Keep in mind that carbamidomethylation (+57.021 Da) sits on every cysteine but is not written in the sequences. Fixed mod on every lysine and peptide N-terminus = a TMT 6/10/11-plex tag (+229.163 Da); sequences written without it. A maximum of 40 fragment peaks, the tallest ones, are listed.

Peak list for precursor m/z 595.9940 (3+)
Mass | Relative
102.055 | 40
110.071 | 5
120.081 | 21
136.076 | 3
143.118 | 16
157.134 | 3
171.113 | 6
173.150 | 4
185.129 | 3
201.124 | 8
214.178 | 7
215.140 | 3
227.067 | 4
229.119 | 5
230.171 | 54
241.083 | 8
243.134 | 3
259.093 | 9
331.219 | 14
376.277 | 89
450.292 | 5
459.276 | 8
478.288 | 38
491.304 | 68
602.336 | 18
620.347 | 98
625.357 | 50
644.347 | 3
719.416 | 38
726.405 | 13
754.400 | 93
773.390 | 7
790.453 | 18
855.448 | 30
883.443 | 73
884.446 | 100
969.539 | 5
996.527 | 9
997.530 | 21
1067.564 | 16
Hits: {"TFFEELAVEDK": "99%"}
Calculated mass: 1784.9602 Da; Matched intensity: 84%; Bonds covered: 10 of 10; Source protein: ATP-binding cassette sub-family F member 1 (ABCF1, Q8NE71); Protein's organism: Homo sapiens; Neutral mass: 1784.960 Da
Matched peaks:
| m/z | ion |
|---|---|
| 102.055 | immonium E |
| 120.081 | immonium F |
| 143.118 | int(AV-CO) |
| 157.134 | int(LA-CO) |
| 171.113 | int(AV) |
| 185.129 | int(LA) |
| 201.124 | int(VE-CO) |
| 215.140 | int(EL-CO) |
| 229.119 | int(VE) |
| 230.171 | cleaved tag |
| 241.083 | int(EE-H2O) |
| 243.134 | int(EL) |
| 259.093 | int(EE) |
| 331.219 | b_1+ |
| 376.277 | y_1+ |
| 450.292 | a_2+ |
| 478.288 | b_2+ |
| 491.304 | y_2+ |
| 602.336 | y_3-H2O+ |
| 620.347 | y_3+ |
| 625.357 | b_3+ |
| 719.416 | y_4+ |
| 726.405 | a_4+ |
| 754.400 | b_4+ |
| 790.453 | y_5+ |
| 855.448 | a_5+ |
| 883.443 | b_5+ |
| 996.527 | b_6+ |
| 1067.564 | b_7+ |

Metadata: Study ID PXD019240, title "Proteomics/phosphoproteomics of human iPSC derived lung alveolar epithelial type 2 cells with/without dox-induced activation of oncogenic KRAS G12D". Material from Homo sapiens was analysed. Protease used: trypsin. MS/MS acquired on Q Exactive HF-X. Note that fragments of known charge are reported as if singly charged.